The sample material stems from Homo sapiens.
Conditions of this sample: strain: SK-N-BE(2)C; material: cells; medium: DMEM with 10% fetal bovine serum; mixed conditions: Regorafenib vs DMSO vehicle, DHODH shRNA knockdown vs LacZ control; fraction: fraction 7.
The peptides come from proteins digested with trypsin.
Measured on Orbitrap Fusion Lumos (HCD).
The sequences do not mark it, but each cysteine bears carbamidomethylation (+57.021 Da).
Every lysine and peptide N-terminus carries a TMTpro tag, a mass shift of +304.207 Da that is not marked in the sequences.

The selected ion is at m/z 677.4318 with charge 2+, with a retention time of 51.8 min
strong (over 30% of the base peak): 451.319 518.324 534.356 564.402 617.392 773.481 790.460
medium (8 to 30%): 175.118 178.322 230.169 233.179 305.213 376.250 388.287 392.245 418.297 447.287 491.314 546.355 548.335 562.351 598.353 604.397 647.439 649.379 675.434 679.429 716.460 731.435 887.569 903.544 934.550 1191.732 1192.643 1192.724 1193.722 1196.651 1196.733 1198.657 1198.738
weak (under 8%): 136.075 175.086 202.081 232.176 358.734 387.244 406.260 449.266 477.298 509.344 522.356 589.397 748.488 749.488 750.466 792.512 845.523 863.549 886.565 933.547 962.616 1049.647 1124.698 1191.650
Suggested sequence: SGIIDLK
Probability correct: 45%
Close rivals: SVLADIK, 35%; anything else, 20%
More than one peptide fits the precursor and some of the fragments.
Precursor neutral mass: 1352.849 Da
Marked peaks (first sequence): whole tag = 305.213 | b(1) = 392.245 | b(2) = 449.266 | y(1) = 451.319 | a(3) = 534.356 | b(3) = 562.351 | y(2) = 564.402 | a(4) = 647.439 | b(4) = 675.434 | y(3) = 679.429 | b(5) = 790.460 | y(4) = 792.512 | b(6) = 903.544 | y(6) = 962.616